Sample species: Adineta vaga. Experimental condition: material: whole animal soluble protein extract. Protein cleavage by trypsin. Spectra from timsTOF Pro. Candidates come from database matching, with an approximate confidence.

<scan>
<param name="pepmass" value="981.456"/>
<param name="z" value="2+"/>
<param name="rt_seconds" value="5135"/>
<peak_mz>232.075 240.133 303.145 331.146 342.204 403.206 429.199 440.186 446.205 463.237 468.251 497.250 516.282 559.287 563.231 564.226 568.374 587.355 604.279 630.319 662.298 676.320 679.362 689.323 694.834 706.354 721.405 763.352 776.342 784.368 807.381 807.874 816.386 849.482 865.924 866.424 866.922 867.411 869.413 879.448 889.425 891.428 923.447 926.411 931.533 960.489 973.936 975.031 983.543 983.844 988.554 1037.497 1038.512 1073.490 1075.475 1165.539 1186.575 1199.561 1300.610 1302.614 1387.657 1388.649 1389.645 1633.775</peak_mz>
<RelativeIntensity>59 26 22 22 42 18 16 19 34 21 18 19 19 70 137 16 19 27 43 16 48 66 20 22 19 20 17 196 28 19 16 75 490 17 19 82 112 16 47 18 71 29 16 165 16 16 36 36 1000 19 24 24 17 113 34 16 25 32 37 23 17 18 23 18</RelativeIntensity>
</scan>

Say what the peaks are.
403.206 -> y3 +NNR | 563.231 -> y4 +C[Carbamidomethyl] | 676.320 -> y5 +L | 763.352 -> y6 +S | 926.411 -> y7 +Y | 1073.490 -> y8 +F | 1186.575 -> y9 +L | 1300.610 -> y10 +N | 1387.657 -> y11 +S | 816.386 -> y13(2+) +PF | 865.924 -> y14(2+) +V | 232.075 -> b2 +AC[Carbamidomethyl] | 331.146 -> b3 +V | 662.298 -> b6 +PFS | 776.342 -> b7 +N | 889.425 -> b8 +L | 1199.561 -> b10 +FY | 807.381 -> y13-18(2+) | 807.874 -> y13-17(2+) | 303.145 -> a3 | 446.205 -> internal-PFSN | 559.287 -> internal-PFSNL | 706.354 -> internal-PFSNLF | 1388.649 -> y11+i | 1389.645 -> y11+2i

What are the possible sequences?
AC[Carbamidomethyl]VPFSNLFYSLC[Carbamidomethyl]NNR
Estimated confidence: 99%

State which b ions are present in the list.
b2, b3, b6, b7, b8 and b10.